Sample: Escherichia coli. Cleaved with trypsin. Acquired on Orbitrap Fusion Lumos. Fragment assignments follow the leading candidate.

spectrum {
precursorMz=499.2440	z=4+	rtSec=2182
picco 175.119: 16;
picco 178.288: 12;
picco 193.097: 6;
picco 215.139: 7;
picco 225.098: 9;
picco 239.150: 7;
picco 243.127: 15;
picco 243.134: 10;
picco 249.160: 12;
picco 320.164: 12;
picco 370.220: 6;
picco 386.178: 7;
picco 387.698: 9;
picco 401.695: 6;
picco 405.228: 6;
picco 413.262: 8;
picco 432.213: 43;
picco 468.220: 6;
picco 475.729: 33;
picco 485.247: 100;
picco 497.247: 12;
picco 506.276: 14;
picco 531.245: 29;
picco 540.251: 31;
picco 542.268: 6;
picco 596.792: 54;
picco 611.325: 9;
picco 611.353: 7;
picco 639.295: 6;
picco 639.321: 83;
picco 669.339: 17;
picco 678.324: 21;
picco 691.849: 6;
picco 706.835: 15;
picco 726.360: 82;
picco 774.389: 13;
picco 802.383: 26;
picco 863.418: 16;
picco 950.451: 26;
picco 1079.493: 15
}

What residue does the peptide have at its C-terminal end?
Arginine, written R.

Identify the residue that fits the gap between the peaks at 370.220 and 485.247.
Subtraction gives 115.027, which matches the residue mass of aspartate (D) (115.027).

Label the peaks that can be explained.
175.119 [y1+]; 405.228 [y3+]; 506.276 [y4+]; 669.339 [y5+]; 726.360 [y6+]; 863.418 [y7+]; 432.213 [y7++]; 950.451 [y8+]; 475.729 [y8++]; 1079.493 [y9+]; 540.251 [y9++]; 596.792 [y10++]; 678.324 [y11++]; 706.835 [y12++]; 370.220 [b3+]; 485.247 [b4+]; 243.127 [b4++]; 639.321 [b6+]; 320.164 [b6++]; 802.383 [b7+]; 401.695 [b7++]; 531.245 [y9-H2O++]; 239.150 [b2-NH3+]; 468.220 [b4-NH3+]; 611.325 [a6+]; 774.389 [a7+]; 215.139 [internal LE-CO]; 225.098 [internal SH]; 243.134 [internal LE]; 386.178 [internal RND]

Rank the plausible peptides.
VRNDPGYLESHGYTVMR
Conf.: 99%